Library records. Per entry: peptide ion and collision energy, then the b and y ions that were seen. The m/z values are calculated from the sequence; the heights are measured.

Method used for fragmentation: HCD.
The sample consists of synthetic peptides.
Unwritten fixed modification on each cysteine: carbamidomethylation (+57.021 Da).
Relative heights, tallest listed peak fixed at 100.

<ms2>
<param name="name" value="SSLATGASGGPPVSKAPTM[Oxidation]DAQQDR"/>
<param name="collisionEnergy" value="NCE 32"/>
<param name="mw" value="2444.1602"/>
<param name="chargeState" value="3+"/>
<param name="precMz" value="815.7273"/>
<mass_to_charge>1148.50 1079.51 1077.46 1043.99 1014.49 993.47 964.96 929.44 886.43 885.93 857.43 857.41 828.90 780.38 682.32 617.30 574.75 539.24 359.19 288.16 175.12 175.07</mass_to_charge>
<abundance>56 53 97 72 28 100 47 100 63 52 44 44 89 38 21 64 26 51 38 87 63 16</abundance>
<label>"y10" "y22^2+" "y9" "y21^2+" "b22^2+" "y20^2+" "y19^2+" "y18^2+" "b11" "y17^2+" "b19^2+" "y16^2+" "y15^2+" "y14^2+" "y12^2+" "y5" "y10^2+" "y9^2+" "b4" "b3" "y1" "b2"</label>
</ms2>

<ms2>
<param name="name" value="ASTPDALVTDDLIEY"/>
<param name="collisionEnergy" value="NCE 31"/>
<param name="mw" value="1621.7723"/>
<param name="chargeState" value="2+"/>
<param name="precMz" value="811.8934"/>
<mass_to_charge>1363.66 1312.66 1199.58 1086.49 971.47 967.46 868.39 856.44 755.39 656.33 543.24 472.20 424.21 357.18 311.12 260.12 182.08 159.08</mass_to_charge>
<abundance>4 5 28 38 4 4 5 6 23 22 7 5 12 2 34 2 100 2</abundance>
<label>"y12" "b13" "b12" "b11" "b10" "y8" "y7" "b9" "b8" "b7" "b6" "b5" "y3" "b4" "y2" "b3" "y1" "b2"</label>
</ms2>

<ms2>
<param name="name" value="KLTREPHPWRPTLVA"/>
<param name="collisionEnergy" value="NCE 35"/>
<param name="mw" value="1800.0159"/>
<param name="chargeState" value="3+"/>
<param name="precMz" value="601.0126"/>
<mass_to_charge>1173.65 1076.60 939.54 862.49 856.49 842.49 836.97 806.96 780.43 750.42 729.90 725.43 656.41 651.85 651.36 628.38 587.33 538.80 499.34 480.27 470.27 431.75 363.22 314.69 242.19 189.12</mass_to_charge>
<abundance>2 2 100 49 5 28 22 28 24 11 2 7 6 4 4 51 7 3 12 3 14 46 3 2 3 20</abundance>
<label>"y10" "y9" "y8" "b7" "b14^2+" "y7" "y14^2+" "b13^2+" "y13^2+" "b12^2+" "y12^2+" "b6" "y6" "y11^2+" "b10^2+" "b5" "y10^2+" "y9^2+" "b4" "b8^2+" "y8^2+" "b7^2+" "b6^2+" "b5^2+" "b2" "y2"</label>
</ms2>

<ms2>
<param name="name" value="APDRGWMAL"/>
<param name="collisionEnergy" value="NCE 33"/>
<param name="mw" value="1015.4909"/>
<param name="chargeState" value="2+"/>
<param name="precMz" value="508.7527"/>
<mass_to_charge>945.46 885.40 848.41 814.37 683.33 497.25 473.23 443.21 440.23 407.69 342.17 249.13 203.14 169.10 132.10</mass_to_charge>
<abundance>9 35 13 100 42 4 5 5 6 20 8 4 41 3 71</abundance>
<label>"y8" "b8" "y7" "b7" "b6" "b5" "y8^2+" "b8^2+" "b4" "b7^2+" "b6^2+" "b5^2+" "y2" "b2" "y1"</label>
</ms2>

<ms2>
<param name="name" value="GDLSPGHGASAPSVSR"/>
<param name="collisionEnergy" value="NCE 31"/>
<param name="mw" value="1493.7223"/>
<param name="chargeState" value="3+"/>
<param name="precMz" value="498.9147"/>
<mass_to_charge>1025.51 950.43 831.43 792.36 774.41 703.37 661.84 616.34 605.30 561.79 545.30 513.26 484.75 448.25 373.17 361.22 286.14 273.16 262.15 175.12 173.06</mass_to_charge>
<abundance>3 4 30 3 9 15 16 7 80 100 45 15 37 15 9 3 13 31 3 12 13</abundance>
<label>"y11" "b11" "y9" "b9" "y8" "y7" "y14^2+" "y6" "y13^2+" "y12^2+" "y5" "y11^2+" "y10^2+" "y4" "b4" "y3" "b3" "y5^2+" "y2" "y1" "b2"</label>
</ms2>

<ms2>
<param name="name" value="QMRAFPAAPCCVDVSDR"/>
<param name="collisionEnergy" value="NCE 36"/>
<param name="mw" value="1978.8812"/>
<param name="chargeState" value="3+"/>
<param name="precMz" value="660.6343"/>
<mass_to_charge>1107.46 1010.40 873.44 850.37 802.40 690.34 634.31 625.27 591.27 554.23 505.71 476.25 416.21 377.18 366.19 317.66 244.13 175.12</mass_to_charge>
<abundance>67 59 100 72 58 42 38 4 41 56 15 48 6 17 19 4 4 52</abundance>
<label>"y9" "y8" "b8" "y7" "b7" "y6" "b5" "y11^2+" "y5" "y9^2+" "y8^2+" "y4" "b3" "y3" "b6^2+" "b5^2+" "b4^2+" "y1"</label>
</ms2>

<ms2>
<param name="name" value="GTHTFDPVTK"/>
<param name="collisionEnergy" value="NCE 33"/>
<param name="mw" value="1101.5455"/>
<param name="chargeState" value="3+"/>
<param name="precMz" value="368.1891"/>
<mass_to_charge>659.28 544.25 444.28 397.18 347.23 296.14 248.16 222.64 147.11</mass_to_charge>
<abundance>18 9 54 27 31 20 100 43 71</abundance>
<label>"b6" "b5" "y4" "b4" "y3" "b3" "y2" "y4^2+" "y1"</label>
</ms2>

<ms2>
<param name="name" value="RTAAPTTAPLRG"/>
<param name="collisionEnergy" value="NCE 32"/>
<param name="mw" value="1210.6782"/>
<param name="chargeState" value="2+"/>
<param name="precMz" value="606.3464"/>
<mass_to_charge>1055.58 980.55 954.54 883.50 812.46 770.42 715.41 699.38 614.36 598.33 568.83 513.31 442.28 406.73 400.23 385.71 329.19 258.16 232.14</mass_to_charge>
<abundance>39 11 28 13 44 71 5 14 9 100 43 7 7 7 12 5 5 4 4</abundance>
<label>"y11" "b10" "y10" "y9" "y8" "b8" "y7" "b7" "y6" "b6" "b11^2+" "y5" "y4" "y8^2+" "b4" "b8^2+" "b3" "b2" "y2"</label>
</ms2>

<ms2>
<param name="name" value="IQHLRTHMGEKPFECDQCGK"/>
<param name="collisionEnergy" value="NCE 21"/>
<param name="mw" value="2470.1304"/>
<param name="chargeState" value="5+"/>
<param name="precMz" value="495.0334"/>
<mass_to_charge>767.28 727.81 703.33 698.32 660.65 622.30 607.25 568.96 529.22 525.95 492.22 444.57 443.75 384.14 364.16 358.86 246.62 242.15 204.13 147.11</mass_to_charge>
<abundance>5 9 8 3 19 14 11 14 7 3 100 2 16 6 32 3 2 7 10 3</abundance>
<label>"y6" "y12^2+" "b17^3+" "y17^3+" "b16^3+" "b15^3+" "y5" "b14^3+" "y13^3+" "b13^3+" "y4" "b11^3+" "b7^2+" "y6^2+" "y3" "b9^3+" "y4^2+" "b2" "y2" "y1"</label>
</ms2>

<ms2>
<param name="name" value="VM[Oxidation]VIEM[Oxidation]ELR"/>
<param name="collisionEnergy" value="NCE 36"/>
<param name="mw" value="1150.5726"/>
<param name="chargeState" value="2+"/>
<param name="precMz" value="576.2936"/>
<mass_to_charge>1052.51 905.48 806.41 693.32 588.31 564.28 526.76 459.26 453.24 417.25 403.71 346.18 288.20 247.11 175.12</mass_to_charge>
<abundance>2 49 49 38 1 13 1 1 2 7 1 27 31 100 18</abundance>
<label>"y8" "y7" "y6" "y5" "b5" "y4" "y8^2+" "b4" "y7^2+" "y3" "y6^2+" "b3" "y2" "b2" "y1"</label>
</ms2>

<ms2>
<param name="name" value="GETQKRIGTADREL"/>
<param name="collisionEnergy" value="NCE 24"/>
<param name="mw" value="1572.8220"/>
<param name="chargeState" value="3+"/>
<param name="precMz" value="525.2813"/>
<mass_to_charge>874.46 761.38 704.36 694.39 643.86 603.31 579.83 579.30 532.27 521.79 515.79 486.27 435.74 417.25 407.23 350.69 288.12 187.07 132.10</mass_to_charge>
<abundance>5 11 9 100 40 9 54 16 5 5 45 6 8 12 12 18 10 40 3</abundance>
<label>"y8" "y7" "y6" "y12^2+" "y11^2+" "y5" "y10^2+" "b11^2+" "y4" "b10^2+" "y9^2+" "b9^2+" "b8^2+" "y3" "b7^2+" "b6^2+" "b3" "b2" "y1"</label>
</ms2>

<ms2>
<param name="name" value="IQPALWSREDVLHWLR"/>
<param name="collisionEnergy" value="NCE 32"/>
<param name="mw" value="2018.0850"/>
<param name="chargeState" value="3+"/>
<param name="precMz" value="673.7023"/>
<mass_to_charge>1067.56 953.51 938.52 889.48 840.95 823.49 805.43 748.89 724.43 655.85 612.34 611.34 474.28 306.17 288.20 242.15 175.12</mass_to_charge>
<abundance>1 1 1 100 6 3 7 5 1 2 2 2 2 1 1 14 4</abundance>
<label>"y8" "y15^2+" "y7" "y14^2+" "y13^2+" "y6" "y12^2+" "y11^2+" "y5" "y10^2+" "y9^2+" "y4" "y3" "y4^2+" "y2" "b2" "y1"</label>
</ms2>

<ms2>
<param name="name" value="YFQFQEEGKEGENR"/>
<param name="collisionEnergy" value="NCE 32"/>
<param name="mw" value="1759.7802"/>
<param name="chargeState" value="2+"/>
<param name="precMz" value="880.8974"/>
<mass_to_charge>1472.63 1450.66 1322.60 1286.57 1175.53 1157.53 1047.47 918.43 843.37 799.37 789.38 732.36 725.83 714.32 661.80 604.27 588.27 586.27 579.27 524.24 475.23 439.20 418.20 311.14 289.16 175.12</mass_to_charge>
<abundance>4 24 100 5 72 18 86 63 6 38 78 14 35 6 38 41 6 16 4 3 52 65 6 44 43 13</abundance>
<label>"b12" "y12" "y11" "b10" "y10" "b9" "y9" "y8" "b6" "y13^2+" "y7" "y6" "y12^2+" "b5" "y11^2+" "y5" "y10^2+" "b4" "b9^2+" "y9^2+" "y4" "b3" "y3" "b2" "y2" "y1"</label>
</ms2>